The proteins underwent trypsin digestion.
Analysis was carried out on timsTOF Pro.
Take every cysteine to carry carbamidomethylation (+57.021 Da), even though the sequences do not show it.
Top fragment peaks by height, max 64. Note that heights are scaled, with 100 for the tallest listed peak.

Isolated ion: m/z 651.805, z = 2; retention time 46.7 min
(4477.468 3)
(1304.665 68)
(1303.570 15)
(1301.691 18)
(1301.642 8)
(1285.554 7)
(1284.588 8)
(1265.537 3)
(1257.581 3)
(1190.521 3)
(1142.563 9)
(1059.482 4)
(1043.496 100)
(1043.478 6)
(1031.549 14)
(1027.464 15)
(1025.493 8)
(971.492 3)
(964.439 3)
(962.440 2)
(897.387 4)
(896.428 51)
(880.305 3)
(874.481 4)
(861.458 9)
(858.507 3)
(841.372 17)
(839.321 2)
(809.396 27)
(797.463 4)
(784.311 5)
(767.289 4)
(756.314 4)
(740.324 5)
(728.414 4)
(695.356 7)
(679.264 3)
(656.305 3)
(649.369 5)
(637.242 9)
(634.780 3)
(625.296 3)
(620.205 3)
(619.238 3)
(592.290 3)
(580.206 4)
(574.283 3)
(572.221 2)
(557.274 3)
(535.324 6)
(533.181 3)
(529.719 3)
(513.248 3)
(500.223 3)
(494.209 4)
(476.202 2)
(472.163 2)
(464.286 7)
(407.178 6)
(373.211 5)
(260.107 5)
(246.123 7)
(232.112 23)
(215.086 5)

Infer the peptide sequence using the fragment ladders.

Given a precursor m/z of 651.805 and a charge of 2+, the neutral mass equals 1301.595 Da.

y ions read from the C-terminal end; the starting point is water plus a proton (19.018):
y ion 464.286: +445.268 = a stretch of undetermined residues
y ion 535.324: +71.038 = A
y ion 695.356: +160.032 = C(+57.02)
y ion 809.396: +114.040 = N
y ion 896.428: +87.032 = S
y ion 1043.496: +147.068 = F
y ion 1142.563: +99.067 = V
Subtracting the last y ion from MH+: 160.04 = C(+57.02)

b series from the N-terminal end, starting value H+ (1.007):
b2 260.107: +259.100 = a gap, perhaps C(+57.02) + V, or M + Q
b3 407.178: +147.071 = F
b4 494.209: +87.031 = S
b ion 839.321: +345.112 = a stretch of undetermined residues
Delta (MH+ - H2O - last b): 445.27 = a stretch of undetermined residues

So far the sequence reads CVFSNCA<gap 445.268>, with masses in place of the unread parts.

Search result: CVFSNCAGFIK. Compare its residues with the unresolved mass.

445.268 = GFIK (calculated 445.269)
Peptide mass: 1301.590 Da (calculated).

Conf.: near certain, 99%
Interpreted peaks: 1043.496 = y9 | 896.428 = y8 | 809.396 = y7 | 232.112 = a2 | 1142.563 = y10 | 1025.493 = y9-H2O | 464.286 = y4 | 695.356 = y6 | 535.324 = y5 | 407.178 = b3 | 260.107 = b2 | 494.209 = b4 | 513.248 = y9-H2O 2+ | 839.321 = b7 | 476.202 = b4-H2O